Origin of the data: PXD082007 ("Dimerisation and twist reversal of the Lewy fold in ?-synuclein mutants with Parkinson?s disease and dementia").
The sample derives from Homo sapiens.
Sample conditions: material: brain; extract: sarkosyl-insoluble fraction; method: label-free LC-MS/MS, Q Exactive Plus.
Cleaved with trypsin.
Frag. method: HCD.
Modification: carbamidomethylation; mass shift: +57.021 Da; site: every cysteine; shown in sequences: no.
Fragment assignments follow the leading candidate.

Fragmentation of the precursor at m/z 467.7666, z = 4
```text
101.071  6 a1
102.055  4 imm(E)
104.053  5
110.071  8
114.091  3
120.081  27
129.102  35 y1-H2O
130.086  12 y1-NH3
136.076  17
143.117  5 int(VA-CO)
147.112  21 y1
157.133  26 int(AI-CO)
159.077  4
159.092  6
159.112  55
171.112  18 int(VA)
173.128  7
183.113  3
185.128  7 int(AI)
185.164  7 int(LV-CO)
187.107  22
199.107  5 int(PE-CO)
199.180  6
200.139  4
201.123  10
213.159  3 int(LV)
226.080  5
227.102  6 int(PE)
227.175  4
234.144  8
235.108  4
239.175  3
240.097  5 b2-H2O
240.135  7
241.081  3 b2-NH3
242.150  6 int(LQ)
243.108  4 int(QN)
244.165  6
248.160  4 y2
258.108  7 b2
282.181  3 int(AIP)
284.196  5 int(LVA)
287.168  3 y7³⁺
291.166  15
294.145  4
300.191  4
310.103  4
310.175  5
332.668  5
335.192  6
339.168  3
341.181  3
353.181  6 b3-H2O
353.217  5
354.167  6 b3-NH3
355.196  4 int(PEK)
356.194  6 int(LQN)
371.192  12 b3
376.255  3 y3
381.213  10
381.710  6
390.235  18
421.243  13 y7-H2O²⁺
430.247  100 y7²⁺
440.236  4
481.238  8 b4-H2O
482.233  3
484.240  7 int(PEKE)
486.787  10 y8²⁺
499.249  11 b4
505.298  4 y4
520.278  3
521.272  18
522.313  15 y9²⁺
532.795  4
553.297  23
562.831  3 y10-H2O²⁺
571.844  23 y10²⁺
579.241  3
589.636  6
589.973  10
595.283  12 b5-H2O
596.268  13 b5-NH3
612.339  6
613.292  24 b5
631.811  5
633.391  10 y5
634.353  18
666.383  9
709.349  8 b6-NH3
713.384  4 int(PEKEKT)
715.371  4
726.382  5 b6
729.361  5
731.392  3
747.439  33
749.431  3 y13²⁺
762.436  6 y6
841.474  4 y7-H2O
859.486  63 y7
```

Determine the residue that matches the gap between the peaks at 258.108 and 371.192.
The interval measures 113.084 and matches leucine or isoleucine (L/I), residue mass 113.084.

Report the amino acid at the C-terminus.
Lysine (K)

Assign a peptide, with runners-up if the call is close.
{"QELQNLVAIPEKEKTK": 0.99}

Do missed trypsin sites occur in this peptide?
Yes, 2: after K12 and K14.

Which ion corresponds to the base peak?
Ion: y7²⁺. m/z: 430.247. Corresponds to the last 7 residues (PEKEKTK), charge 2+.

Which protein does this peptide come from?
bMERB domain-containing protein 1 (BMERB1, Q96MC5), residues 92 to 107.